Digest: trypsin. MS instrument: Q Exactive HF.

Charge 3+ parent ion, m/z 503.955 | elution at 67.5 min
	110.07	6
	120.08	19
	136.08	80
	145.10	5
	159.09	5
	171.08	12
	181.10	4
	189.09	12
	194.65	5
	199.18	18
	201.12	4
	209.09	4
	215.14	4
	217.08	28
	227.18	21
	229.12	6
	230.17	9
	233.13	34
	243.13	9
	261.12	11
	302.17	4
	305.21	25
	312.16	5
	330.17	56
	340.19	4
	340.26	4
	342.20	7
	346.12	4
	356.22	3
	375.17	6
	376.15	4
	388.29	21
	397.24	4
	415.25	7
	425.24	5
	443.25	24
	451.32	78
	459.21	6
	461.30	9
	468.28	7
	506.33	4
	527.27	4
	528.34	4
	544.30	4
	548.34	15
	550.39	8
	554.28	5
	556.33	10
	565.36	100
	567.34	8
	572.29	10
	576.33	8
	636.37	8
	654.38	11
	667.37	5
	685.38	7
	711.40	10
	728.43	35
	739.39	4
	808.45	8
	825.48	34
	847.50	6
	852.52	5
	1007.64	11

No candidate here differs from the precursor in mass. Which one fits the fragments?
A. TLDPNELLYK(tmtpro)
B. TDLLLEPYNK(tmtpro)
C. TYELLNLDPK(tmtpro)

B (TDLLLEPYNK(tmtpro)).

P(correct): 99%
Identified fragments: 136.08 [imm. Y]; 189.09 [a2]; 199.18 [LL-CO internal]; 201.12 [DL-CO internal]; 215.14 [LE-CO internal]; 217.08 [b2]; 227.18 [LL internal]; 229.12 [DL internal]; 233.13 [PY-CO internal]; 243.13 [LE internal]; 261.12 [PY internal]; 302.17 [a3]; 305.21 [cleaved tag]; 312.16 [b3-H2O]; 330.17 [b3]; 340.19 [LEP internal]; 340.26 [LLL internal]; 342.20 [DLL internal]; 356.22 [LLE internal]; 375.17 [PYN internal]; 415.25 [a4]; 425.24 [b4-H2O]; 443.25 [b4]; 451.32 [y1]; 528.34 [a5]; 548.34 [y2-NH3]; 556.33 [b5]; 565.36 [y2]; 667.37 [b6-H2O]; 685.38 [b6]; 711.40 [y3-NH3]; 728.43 [y3]; 808.45 [y4-NH3]; 825.48 [y4]